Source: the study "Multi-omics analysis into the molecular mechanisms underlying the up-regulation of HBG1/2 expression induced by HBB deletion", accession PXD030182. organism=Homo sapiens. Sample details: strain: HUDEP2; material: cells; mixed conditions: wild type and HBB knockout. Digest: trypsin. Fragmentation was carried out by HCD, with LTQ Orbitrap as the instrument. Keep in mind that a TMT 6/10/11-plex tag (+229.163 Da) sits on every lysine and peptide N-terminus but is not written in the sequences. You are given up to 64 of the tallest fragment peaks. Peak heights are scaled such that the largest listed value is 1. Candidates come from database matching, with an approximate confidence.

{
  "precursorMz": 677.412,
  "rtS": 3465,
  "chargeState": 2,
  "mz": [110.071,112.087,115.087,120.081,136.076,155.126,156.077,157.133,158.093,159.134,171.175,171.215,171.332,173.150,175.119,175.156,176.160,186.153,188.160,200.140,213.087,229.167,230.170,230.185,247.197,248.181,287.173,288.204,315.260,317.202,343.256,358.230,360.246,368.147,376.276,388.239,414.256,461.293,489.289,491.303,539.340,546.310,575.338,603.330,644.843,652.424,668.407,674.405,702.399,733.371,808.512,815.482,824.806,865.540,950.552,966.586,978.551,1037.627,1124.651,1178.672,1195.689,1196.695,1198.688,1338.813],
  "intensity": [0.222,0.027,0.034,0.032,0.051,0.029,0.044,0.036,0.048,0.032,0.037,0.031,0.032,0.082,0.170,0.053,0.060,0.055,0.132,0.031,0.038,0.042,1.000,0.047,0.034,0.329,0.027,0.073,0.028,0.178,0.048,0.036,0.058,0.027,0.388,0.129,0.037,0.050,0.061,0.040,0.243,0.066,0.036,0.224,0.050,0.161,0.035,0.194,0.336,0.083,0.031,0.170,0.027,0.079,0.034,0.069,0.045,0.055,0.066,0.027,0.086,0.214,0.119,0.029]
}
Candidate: SATGGVIYK
How sure: 0.99
Modifications: only the fixed ones | Share of listed intensity explained: 58% | Protein: WD repeat-containing protein 91 (WDR91, A4D1P6)
Marked peaks:
376.276: y1
539.340: y2
652.424: y3
808.512: y5
865.540: y6
966.586: y7
1037.627: y8
317.202: b1
388.239: b2
489.289: b3
546.310: b4
603.330: b5
702.399: b6
815.482: b7
978.551: b8
360.246: a2
461.293: a3
575.338: a5
674.405: a6
950.552: a8
668.407: precursor-H2O++
136.076: imm(Y)
230.170: whole tag